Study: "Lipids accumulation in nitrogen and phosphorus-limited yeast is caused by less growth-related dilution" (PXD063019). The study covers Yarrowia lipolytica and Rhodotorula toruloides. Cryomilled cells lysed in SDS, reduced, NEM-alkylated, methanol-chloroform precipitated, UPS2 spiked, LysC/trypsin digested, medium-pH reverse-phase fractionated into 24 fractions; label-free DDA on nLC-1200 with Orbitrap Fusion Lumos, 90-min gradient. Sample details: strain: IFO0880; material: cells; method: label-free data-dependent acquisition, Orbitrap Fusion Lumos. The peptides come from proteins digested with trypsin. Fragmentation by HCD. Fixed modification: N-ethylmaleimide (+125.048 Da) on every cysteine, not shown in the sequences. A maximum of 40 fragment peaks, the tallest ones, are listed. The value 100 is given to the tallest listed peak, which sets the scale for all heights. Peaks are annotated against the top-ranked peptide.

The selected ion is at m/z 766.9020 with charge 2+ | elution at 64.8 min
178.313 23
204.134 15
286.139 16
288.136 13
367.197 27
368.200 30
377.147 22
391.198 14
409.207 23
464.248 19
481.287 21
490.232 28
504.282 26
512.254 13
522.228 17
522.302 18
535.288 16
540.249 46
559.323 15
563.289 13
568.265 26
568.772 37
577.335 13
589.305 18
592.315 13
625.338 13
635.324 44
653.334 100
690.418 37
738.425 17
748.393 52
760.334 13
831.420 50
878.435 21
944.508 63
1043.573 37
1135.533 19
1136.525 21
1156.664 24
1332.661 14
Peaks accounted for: 204.134 -> y2 +GK; 831.420 -> y8; 944.508 -> y9 +I; 1043.573 -> y10 +V; 1156.664 -> y11 +L; 377.147 -> b4; 490.232 -> b5 +L; 589.305 -> b6 +V; 464.248 -> y9-NH3^2; 286.139 -> int. IGD
Rank 1: SAAM[Oxidation]LVIGDEVLNGK - 90%
Modifications: oxidation on M4 | Precursor mass error: -1.4 ppm | Share of listed intensity explained: 28% | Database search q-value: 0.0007 | Precursor neutral mass: 1531.789 Da | Residues whose order the peaks leave open: S1-M4, G8-N13, G14-K15